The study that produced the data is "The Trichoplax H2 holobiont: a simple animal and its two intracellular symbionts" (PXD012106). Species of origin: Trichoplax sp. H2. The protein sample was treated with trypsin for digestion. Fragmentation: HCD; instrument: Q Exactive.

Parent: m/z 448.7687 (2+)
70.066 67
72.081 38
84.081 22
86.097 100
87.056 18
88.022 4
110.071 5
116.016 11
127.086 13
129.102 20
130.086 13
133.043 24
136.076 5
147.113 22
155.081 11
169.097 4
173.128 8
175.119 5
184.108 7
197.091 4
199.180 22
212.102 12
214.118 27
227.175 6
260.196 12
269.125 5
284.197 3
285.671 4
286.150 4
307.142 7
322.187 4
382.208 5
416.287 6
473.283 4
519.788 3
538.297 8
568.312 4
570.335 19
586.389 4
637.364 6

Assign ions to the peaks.
immonium L/I at 86.097, immonium P at 70.066, immonium V at 72.081, b2 at 214.118, y5 at 570.335, immonium N at 87.056, y1 at 175.119, internal PA at 169.097, y5++ at 285.671, b2-NH3 at 197.091, y4 at 473.283, y2-NH3 at 286.150

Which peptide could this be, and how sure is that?
1. VNLPAVQR, 99%

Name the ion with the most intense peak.
Peak at m/z 86.097, assigned immonium L/I: the immonium ion of leucine or isoleucine.

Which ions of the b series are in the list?
b2.

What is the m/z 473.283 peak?
The peak at m/z 473.283 belongs to y4, i.e. the last 4 residues (AVQR), charge 1+.

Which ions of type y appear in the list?
y1, y4 and y5.